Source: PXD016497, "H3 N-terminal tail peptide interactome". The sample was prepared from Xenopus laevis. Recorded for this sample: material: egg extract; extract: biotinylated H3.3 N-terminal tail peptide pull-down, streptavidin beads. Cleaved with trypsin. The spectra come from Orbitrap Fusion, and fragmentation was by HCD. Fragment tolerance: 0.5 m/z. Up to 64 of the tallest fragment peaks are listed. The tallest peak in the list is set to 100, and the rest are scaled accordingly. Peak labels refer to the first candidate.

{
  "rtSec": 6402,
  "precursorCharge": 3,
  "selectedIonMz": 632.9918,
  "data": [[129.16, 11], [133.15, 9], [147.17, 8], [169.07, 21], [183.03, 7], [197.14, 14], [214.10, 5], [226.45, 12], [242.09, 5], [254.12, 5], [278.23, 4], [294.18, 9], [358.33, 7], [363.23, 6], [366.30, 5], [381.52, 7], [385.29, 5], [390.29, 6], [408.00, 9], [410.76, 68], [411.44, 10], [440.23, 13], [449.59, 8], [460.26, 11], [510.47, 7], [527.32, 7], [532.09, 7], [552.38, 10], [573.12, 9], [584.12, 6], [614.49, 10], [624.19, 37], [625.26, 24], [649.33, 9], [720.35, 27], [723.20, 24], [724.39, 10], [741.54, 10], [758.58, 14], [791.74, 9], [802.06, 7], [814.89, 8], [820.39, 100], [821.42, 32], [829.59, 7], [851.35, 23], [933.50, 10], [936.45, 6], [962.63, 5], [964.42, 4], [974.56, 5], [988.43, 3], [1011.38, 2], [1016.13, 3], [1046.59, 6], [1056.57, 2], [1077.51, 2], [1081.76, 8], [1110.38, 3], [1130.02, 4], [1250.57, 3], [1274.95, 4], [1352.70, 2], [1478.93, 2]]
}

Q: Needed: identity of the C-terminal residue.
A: Lysine, K.

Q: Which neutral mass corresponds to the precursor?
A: 1895.954 Da. Working: subtract the proton mass 1.00728 from the m/z, then multiply by 3.

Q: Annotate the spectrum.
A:
129.16	y1-H2O+
147.17	y1+
294.18	y2+
363.23	y3-H2O+
410.76	y8++
573.12	b5+
624.19	y6+
720.35	b6+
723.20	y7+
724.39	y7+ M+1
791.74	y14++
820.39	y8+
821.42	y8+ M+1
851.35	b7+
933.50	y9+
964.42	b8+
1046.59	y10+
1077.51	b9+

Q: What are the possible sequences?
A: LAMQEFMILPVGADSFK 99%

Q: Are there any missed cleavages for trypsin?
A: There are none.